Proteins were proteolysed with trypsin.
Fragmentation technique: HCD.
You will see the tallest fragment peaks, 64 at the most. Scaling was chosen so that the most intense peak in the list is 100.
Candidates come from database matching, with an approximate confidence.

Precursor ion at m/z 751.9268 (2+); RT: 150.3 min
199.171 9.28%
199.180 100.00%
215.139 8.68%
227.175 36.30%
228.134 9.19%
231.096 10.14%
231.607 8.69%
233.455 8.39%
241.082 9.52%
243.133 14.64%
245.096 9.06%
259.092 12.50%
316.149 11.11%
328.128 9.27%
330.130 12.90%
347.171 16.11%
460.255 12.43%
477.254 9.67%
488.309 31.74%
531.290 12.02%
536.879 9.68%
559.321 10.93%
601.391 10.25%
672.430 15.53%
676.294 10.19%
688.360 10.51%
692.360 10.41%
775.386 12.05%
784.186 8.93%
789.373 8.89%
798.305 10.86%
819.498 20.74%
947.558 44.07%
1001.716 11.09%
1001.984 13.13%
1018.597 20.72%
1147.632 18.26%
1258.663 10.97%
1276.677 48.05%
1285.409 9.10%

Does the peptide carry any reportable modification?
No, none to report.

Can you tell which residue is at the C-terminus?
K = lysine.

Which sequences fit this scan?
- IIEEAGAFAIVLEK 99%

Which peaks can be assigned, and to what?
199.180,a2
1276.677,y12
947.558,y9
227.175,b2
488.309,y4
819.498,y7
1018.597,y10
1147.632,y11
347.171,int(AGAF)
672.430,y6
243.133,int(IE)
330.130,int(EEA)
259.092,int(EE)
1258.663,y12-H2O
601.391,y5
231.096,int(EE-CO)
241.082,int(EE-H2O)
215.139,int(IE-CO)

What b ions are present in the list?
b2.

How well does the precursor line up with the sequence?
Calc. m/z 751.9269, error -0.1 ppm.

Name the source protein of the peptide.
3-methyl-2-oxobutanoate hydroxymethyltransferase (panB, Q8KCS2), residues 183 to 196.